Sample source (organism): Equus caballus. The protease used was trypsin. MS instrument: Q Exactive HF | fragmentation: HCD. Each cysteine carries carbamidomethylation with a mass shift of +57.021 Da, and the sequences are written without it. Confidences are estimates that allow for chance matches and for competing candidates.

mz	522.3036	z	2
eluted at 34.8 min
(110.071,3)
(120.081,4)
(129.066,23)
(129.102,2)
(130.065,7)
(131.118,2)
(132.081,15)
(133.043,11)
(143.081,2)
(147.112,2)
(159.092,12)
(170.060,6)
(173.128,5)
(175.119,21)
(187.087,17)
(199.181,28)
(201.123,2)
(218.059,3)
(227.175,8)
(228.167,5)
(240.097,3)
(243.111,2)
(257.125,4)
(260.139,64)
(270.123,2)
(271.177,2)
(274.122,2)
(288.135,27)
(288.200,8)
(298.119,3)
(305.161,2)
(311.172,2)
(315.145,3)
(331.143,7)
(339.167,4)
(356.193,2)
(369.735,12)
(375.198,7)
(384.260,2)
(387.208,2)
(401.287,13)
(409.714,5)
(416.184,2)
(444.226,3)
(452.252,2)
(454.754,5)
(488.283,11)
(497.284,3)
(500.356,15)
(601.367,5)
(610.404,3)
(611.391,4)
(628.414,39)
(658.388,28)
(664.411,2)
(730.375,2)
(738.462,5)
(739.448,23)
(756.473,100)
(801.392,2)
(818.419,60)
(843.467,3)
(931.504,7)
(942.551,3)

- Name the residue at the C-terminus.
  Arginine, i.e. R.

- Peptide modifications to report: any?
  No, there is none to report.

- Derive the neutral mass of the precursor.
  Take the m/z, subtract 1.00728, multiply what remains by 2, and you get 1042.593 Da.

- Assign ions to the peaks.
  y1 (175.119), y2 (288.200), y3 (401.287), y4 (500.356), y5 (628.414), y6 (756.473), y7 (942.551), b2 (288.135), y2-NH3 (271.177), y3-NH3 (384.260), y5-NH3 (611.391), y6-NH3 (739.448), b2-H2O (270.123), a2 (260.139), LL-CO internal (199.181), LL internal (227.175), QQ internal (257.125), WQ internal (315.145), QQV internal (356.193), immonium W (159.092)

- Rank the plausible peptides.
  TWQQVLLR 0.99

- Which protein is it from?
  Carboxypeptidase (CTSA, F6QJ78), residues 368 to 375 (other genes whose proteins hold it: 1).

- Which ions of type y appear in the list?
  y1, y2, y3, y4, y5, y6 and y7.

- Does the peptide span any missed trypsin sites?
  Zero missed sites.

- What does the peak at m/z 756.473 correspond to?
  m/z 756.473 is assigned as y6, that is, the last 6 residues (QQVLLR), charge 1+.